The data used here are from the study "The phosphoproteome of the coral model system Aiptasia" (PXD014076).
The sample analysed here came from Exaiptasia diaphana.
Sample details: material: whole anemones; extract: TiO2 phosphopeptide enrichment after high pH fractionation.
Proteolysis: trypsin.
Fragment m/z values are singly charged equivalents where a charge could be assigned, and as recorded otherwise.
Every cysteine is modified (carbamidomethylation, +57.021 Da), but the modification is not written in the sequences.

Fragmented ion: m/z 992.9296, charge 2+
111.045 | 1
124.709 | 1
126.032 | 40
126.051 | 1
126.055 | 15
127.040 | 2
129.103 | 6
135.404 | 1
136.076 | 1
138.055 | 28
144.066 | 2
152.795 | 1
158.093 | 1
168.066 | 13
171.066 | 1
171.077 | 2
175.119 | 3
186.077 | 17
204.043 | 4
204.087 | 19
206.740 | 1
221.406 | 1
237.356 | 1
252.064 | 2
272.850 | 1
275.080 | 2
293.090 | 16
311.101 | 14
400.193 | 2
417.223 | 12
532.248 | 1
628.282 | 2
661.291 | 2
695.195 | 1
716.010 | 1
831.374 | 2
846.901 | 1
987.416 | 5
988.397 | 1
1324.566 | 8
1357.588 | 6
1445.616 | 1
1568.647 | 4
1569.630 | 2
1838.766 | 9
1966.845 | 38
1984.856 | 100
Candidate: ENNNRPCLPNDEDQNR
Est. probability: 90%
Chemical formula: C76H121N29O32S
Calculated monoisotopic mass: 1983.8453 Da
Matched intensity: 37%
Bonds covered: 6 of 15
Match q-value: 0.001
Protein match: Major facilitator superfamily domain-containing protein 12-like (A0A913YLK9)
Neutral mass: 1983.845 Da
Stretches of unproven order: E1-R5, P6-L8, P9-D11, Q14-N15
Matched peaks:
1984.856,precursor
417.223,y3
1324.566,b11
1357.588,y11
987.416,y8
1568.647,b13
175.119,y1
661.291,y5
628.282,b5
400.193,y3-NH3
532.248,y4
158.093,y1-NH3